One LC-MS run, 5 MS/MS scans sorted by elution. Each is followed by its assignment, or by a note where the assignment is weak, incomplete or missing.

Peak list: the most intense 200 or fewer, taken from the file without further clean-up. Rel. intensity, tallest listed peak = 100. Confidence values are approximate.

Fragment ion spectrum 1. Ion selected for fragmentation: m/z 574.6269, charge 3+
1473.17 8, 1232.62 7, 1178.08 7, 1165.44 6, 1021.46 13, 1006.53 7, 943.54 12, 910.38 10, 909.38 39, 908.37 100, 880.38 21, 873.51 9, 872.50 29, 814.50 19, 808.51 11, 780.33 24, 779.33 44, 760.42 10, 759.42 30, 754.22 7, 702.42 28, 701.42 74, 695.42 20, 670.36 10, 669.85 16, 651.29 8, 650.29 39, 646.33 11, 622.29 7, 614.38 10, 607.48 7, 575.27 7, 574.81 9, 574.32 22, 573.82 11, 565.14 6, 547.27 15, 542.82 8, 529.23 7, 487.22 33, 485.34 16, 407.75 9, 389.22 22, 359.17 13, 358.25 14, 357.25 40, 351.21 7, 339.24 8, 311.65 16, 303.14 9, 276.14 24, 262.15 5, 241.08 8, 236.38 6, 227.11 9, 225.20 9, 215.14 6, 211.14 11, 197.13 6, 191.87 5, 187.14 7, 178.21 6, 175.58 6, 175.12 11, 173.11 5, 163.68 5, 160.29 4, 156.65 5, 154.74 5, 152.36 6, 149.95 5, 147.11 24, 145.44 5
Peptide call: SRN(+0.98)QYEEISEKPLK (near certain)
Protein's organism: Flavobacterium johnsoniae
Marked peaks:
m/z 147.11: y1
m/z 211.14: internal-PL
m/z 227.11: b2-NH3
m/z 339.24: y3-H2O
m/z 351.21: y6^2
m/z 357.25: y3
m/z 358.25: y3 13C
m/z 359.17: b3
m/z 407.75: y7^2
m/z 485.34: y4
m/z 487.22: b4
m/z 614.38: y5
m/z 622.29: a5
m/z 650.29: b5
m/z 651.29: b5 13C
m/z 701.42: y6
m/z 702.42: y6 13C
m/z 779.33: b6
m/z 780.33: b6 13C
m/z 814.50: y7
m/z 880.38: a7
m/z 908.37: b7
m/z 909.38: b7 13C
m/z 910.38: b7 13C2
m/z 943.54: y8
m/z 1021.46: b8

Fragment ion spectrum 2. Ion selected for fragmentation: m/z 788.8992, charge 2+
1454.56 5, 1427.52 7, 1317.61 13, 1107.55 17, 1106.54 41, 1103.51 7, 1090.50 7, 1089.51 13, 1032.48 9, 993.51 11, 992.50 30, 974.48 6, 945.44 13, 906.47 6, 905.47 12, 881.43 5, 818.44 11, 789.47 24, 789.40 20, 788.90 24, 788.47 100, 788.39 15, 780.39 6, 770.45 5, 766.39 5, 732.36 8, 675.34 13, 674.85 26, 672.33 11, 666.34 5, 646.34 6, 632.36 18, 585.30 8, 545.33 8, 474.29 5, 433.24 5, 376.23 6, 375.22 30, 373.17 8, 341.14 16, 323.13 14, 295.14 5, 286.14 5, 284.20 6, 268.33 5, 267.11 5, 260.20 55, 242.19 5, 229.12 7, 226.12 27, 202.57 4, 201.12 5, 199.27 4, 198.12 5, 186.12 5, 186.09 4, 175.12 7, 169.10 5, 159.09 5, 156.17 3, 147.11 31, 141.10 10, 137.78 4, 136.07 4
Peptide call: LDGK(+57.02)NSSWSAVDLK (likely)
Marked peaks:
m/z 147.11: y1
m/z 159.09: immonium W
m/z 201.12: a2
m/z 229.12: b2
m/z 242.19: y2-H2O
m/z 260.20: y2
m/z 286.14: b3
m/z 373.17: internal-SAVD
m/z 375.22: y3
m/z 376.23: y3 13C
m/z 474.29: y4
m/z 545.33: y5
m/z 585.30: b5
m/z 632.36: y6
m/z 646.34: y11^2
m/z 666.34: y12-NH3^2
m/z 672.33: b6
m/z 674.85: y12^2
m/z 675.34: y12^2 13C
m/z 732.36: y13^2
m/z 780.39: p-NH3^2
m/z 788.90: p^2
m/z 789.40: p^2 13C
m/z 818.44: y7
m/z 905.47: y8
m/z 906.47: y8 13C
m/z 945.44: b8
m/z 974.48: y9-H2O
m/z 992.50: y9
m/z 993.51: y9 13C
m/z 1032.48: b9
m/z 1089.51: y10-NH3
m/z 1090.50: y10-NH3 13C
m/z 1103.51: b10
m/z 1106.54: y10
m/z 1107.55: y10 13C
m/z 1317.61: b12

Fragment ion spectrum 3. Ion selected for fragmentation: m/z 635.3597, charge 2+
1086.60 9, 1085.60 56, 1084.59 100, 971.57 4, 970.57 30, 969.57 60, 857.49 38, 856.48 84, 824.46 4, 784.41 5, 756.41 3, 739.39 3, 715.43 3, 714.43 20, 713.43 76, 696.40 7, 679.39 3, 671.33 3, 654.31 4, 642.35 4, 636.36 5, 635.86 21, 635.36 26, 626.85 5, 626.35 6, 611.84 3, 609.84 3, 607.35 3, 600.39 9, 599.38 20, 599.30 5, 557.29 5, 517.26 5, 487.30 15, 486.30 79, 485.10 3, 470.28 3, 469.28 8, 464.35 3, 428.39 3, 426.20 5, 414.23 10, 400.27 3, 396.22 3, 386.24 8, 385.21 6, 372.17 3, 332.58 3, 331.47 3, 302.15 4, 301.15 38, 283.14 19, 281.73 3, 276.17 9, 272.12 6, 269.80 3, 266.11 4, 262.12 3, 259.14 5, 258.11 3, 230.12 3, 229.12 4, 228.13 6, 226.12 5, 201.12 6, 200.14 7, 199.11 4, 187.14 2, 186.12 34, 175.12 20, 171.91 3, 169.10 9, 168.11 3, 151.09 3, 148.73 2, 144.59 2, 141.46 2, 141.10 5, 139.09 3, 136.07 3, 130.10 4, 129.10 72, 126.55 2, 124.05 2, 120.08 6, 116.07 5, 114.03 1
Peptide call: GKDLE(+14.02)NLPITR (very likely)
Protein's organism: Flavobacterium johnsoniae
Marked peaks:
m/z 168.11: b2-H2O
m/z 169.10: b2-NH3
m/z 175.12: y1
m/z 186.12: b2
m/z 200.14: internal-NL-CO
m/z 201.12: internal-DL-CO
m/z 228.13: internal-NL
m/z 229.12: internal-DL
m/z 258.11: internal-E(+14.02)N
m/z 259.14: y2-NH3
m/z 276.17: y2
m/z 283.14: b3-H2O
m/z 301.15: b3
m/z 302.15: b3 13C
m/z 372.17: internal-DLE(+14.02)
m/z 386.24: a4
m/z 396.22: b4-H2O
m/z 414.23: b4
m/z 469.28: y4-NH3
m/z 470.28: y4-NH3 13C
m/z 486.30: y4
m/z 487.30: y4 13C
m/z 557.29: b5
m/z 599.38: y5
m/z 600.39: y5 13C
m/z 626.35: p-H2O^2
m/z 626.85: p-H2O^2 13C
m/z 635.36: p^2
m/z 635.86: p^2 13C
m/z 636.36: p^2 13C2
m/z 654.31: b6-NH3
m/z 671.33: b6
m/z 696.40: y6-NH3
m/z 713.43: y6
m/z 714.43: y6 13C
m/z 715.43: y6 13C2
m/z 784.41: b7
m/z 856.48: y7
m/z 857.49: y7 13C
m/z 969.57: y8
m/z 970.57: y8 13C
m/z 971.57: y8 13C2
m/z 1084.59: y9
m/z 1085.60: y9 13C
m/z 1086.60: y9 13C2

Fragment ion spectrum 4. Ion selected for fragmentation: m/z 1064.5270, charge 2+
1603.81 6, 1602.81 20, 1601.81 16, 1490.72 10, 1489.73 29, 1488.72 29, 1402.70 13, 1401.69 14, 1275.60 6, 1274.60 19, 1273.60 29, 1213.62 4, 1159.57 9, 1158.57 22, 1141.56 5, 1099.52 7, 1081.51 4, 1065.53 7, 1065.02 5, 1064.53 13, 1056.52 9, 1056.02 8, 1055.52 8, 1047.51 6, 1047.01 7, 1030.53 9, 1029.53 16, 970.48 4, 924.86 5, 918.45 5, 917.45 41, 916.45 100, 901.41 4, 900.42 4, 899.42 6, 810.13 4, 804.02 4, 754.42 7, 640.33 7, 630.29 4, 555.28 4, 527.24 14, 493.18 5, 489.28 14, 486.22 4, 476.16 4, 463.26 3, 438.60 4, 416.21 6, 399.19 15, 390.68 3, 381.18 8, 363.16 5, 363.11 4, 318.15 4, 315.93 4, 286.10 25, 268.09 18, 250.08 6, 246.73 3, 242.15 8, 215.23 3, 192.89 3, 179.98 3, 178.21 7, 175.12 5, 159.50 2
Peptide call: (+42.01)-ENLQLSKDEIPNSESINR (very likely)
Protein's organism: Flavobacterium johnsoniae
Marked peaks:
m/z 175.12: y1
m/z 242.15: internal-LQ
m/z 268.09: b2-H2O
m/z 286.10: b2
m/z 381.18: b3-H2O
m/z 399.19: b3
m/z 489.28: y4
m/z 527.24: b4
m/z 640.33: b5
m/z 899.42: y8-NH3
m/z 900.42: y8-NH3 13C
m/z 916.45: y8
m/z 917.45: y8 13C
m/z 918.45: y8 13C2
m/z 970.48: b8
m/z 1029.53: y9
m/z 1030.53: y9 13C
m/z 1055.52: p-H2O^2
m/z 1056.02: p-H2O^2 13C
m/z 1056.52: p-H2O^2 13C2
m/z 1064.53: p^2
m/z 1081.51: b9-H2O
m/z 1099.52: b9
m/z 1158.57: y10
m/z 1159.57: y10 13C
m/z 1273.60: y11
m/z 1274.60: y11 13C
m/z 1275.60: y11 13C2
m/z 1401.69: y12
m/z 1402.70: y12 13C
m/z 1488.72: y13
m/z 1489.73: y13 13C
m/z 1490.72: y13 13C2
m/z 1601.81: y14
m/z 1602.81: y14 13C
m/z 1603.81: y14 13C2

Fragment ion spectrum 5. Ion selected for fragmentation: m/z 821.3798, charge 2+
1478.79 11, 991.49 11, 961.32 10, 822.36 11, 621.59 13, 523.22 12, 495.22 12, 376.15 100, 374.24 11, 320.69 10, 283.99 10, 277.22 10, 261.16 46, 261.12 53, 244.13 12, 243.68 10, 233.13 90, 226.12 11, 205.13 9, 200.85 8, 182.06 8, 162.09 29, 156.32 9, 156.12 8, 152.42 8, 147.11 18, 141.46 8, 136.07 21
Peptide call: (+26.02)-YADFQNEM(+15.99)NLINK (very likely)
Protein's organism: Flavobacterium johnsoniae
Marked peaks:
m/z 136.07: immonium Y
m/z 147.11: y1
m/z 162.09: a1
m/z 233.13: a2
m/z 244.13: y2-NH3
m/z 261.12: b2
m/z 261.16: y2
m/z 374.24: y3
m/z 376.15: b3
m/z 495.22: a4
m/z 523.22: b4
m/z 991.49: y8

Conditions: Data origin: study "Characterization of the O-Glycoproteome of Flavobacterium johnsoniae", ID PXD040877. Sample source (organism): Flavobacterium johnsoniae UW101. The sample: strain: UW101; extract: SDS-PAGE gel bands, trypsin digest. The proteins were cleaved with trypsin. Instrument: Orbitrap Fusion Lumos.